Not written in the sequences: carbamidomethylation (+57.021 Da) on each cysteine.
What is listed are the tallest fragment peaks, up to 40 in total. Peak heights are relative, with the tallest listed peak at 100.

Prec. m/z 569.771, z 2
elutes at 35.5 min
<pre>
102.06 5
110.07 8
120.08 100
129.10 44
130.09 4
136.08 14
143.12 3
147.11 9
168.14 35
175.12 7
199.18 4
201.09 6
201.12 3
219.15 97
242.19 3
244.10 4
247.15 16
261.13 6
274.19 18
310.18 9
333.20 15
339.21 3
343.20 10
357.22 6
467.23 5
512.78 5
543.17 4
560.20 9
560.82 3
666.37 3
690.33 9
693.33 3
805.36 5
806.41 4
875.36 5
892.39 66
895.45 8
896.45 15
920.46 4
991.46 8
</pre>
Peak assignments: 102.06: immonium E, 120.08: immonium F, 129.10: y1-H2O+, 130.09: y1-NH3+, 147.11: y1+, 219.15: a2+, 244.10: int(NE), 247.15: b2+, 333.20: y2+, 690.33: y5+, 805.36: y6+, 875.36: y7-NH3+, 892.39: y7+, 991.46: y8+
Possible identities:
  FVSDNNEWK	almost certain, 99%
Modified residues: none | Monoisotopic mass: 1137.5091 Da | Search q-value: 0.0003 | From protein: Penicillin-binding transpeptidase domain-containing protein (BTBSAS_150067, A0A1D2KUQ2) | Location: 135-143 | Taxon: Brochothrix thermosphacta | Observed mass: 1137.527 Da | Stretches of unproven order: N5-E7

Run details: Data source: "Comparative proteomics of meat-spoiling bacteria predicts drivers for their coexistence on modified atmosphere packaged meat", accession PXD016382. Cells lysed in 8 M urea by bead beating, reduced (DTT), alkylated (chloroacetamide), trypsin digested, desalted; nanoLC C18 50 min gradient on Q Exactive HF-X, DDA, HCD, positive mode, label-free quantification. Recorded for this sample: material: bacterial cells; medium: meat simulation medium; time: exponential growth phase. The sample was digested using trypsin. Instrument: Q Exactive HF-X, HCD.